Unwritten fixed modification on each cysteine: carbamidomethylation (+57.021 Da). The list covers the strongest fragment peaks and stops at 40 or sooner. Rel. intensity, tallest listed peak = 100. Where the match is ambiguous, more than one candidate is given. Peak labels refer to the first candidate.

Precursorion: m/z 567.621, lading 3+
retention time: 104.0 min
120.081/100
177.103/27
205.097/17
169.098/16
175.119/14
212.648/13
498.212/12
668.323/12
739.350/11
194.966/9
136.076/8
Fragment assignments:
175.119,y1
498.212,y3
668.323,y5
739.350,y6
205.097,b2
177.103,a2
169.098,internal PA
120.081,F immonium
136.076,Y immonium
Shortlist:
* GFLSPALFEAGLYCR (90%)
Elemental formula: C79H117N19O21S | Explained intensity: 91% | Observed mass: 1699.841 Da | Order not shown by the fragments: G1-F2, L3-E9, G11-L12, Y13-C14

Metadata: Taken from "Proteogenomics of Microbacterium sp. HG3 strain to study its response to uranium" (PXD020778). Taxon: Microbacterium sp. The enzyme used for digestion was trypsin. What were the spectra measured on? Q Exactive HF.